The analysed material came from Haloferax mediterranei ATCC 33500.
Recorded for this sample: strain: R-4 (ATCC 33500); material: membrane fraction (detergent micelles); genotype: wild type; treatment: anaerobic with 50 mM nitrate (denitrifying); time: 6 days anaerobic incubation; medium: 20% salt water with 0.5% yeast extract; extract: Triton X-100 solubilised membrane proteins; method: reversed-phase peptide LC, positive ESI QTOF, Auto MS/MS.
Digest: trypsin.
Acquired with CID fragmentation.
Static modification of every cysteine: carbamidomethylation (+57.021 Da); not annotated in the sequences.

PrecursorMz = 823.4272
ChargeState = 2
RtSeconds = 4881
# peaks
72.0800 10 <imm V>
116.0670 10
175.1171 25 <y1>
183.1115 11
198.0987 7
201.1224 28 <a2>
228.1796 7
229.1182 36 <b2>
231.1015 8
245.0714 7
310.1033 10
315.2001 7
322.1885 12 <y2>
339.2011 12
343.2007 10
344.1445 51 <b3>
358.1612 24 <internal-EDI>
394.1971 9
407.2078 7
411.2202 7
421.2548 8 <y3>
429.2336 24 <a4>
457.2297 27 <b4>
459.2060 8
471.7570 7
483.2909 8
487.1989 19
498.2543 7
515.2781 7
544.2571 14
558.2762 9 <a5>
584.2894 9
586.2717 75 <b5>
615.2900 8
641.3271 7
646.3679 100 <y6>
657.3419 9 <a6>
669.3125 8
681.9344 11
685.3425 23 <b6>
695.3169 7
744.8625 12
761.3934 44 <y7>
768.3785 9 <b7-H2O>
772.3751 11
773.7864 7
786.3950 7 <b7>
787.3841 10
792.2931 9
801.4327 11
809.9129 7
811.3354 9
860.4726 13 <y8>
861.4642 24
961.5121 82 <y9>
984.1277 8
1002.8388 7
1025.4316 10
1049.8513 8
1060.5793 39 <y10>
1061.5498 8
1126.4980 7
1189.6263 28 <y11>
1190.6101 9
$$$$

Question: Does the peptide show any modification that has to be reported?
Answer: None.

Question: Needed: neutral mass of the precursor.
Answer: The value is 1644.840 Da, the product of (m/z − 1.00728) and 2.

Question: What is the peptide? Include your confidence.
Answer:
* VEDIEVTVDPGAVFR | 99%

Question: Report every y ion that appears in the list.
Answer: y1, y2, y3, y6, y7, y8, y9, y10 and y11.